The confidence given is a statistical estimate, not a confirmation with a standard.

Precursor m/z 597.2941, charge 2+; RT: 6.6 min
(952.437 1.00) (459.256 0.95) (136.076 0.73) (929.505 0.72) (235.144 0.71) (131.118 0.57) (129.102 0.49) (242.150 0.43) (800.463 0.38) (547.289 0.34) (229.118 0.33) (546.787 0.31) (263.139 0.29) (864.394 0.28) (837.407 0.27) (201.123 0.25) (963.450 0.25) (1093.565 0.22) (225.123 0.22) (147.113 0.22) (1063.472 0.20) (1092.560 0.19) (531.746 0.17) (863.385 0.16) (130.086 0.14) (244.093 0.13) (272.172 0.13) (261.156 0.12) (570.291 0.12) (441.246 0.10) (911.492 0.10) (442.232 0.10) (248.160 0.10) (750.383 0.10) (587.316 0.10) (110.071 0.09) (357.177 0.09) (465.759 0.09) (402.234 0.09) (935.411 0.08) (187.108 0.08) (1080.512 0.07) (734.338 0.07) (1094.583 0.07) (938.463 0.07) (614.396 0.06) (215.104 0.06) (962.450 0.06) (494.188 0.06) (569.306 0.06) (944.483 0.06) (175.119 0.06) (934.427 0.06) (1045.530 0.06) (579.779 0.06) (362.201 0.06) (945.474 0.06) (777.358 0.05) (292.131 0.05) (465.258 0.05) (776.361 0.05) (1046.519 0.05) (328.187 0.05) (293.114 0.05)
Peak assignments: y1-18 at 129.102 | y1-17 at 130.086 | imm. Y at 136.076 | y1 at 147.113 | b2-17 at 225.123 | b2 at 242.150 | int. QN(deam) at 244.093 | y2 at 261.156 | int. YQ at 292.131 | b3 at 357.177 | y3 at 362.201 | y4-18 at 441.246 | y4-17 at 442.232 | y4 at 459.256 | int. QN(deam)SY at 494.188 | y9-18^2 at 531.746 | y5-18 at 569.306 | y5-17 at 570.291 | y5 at 587.316 | y6 at 750.383 | y7 at 837.407 | y8-18 at 934.427 | y8-17 at 935.411 | y8 at 952.437 | y9-17 at 1063.472
Putative peptide: LQN(deam)SYQPTNK [0.99]
Monoisotopic mass: 1192.5724 Da | Mass error: +1.0 ppm | Explained intensity: 47% | From protein: Probable ATP-dependent RNA helicase DDX46 (DDX46, Q7L014) | Organism: Homo sapiens | Observed mass: 1192.574 Da | Residues whose order the peaks leave open: L1-Q2

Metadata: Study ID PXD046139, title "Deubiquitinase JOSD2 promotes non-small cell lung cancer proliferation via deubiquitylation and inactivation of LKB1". Sample species: Homo sapiens. The study asks how the deubiquitinase JOSD2 promotes non-small cell lung cancer growth, and it identifies LKB1 as a substrate whose kinase activity JOSD2 suppresses. The sample: material: cell lysate affinity pull-down. enzyme=trypsin. Fragmentation was carried out by HCD, with Q Exactive Plus as the instrument.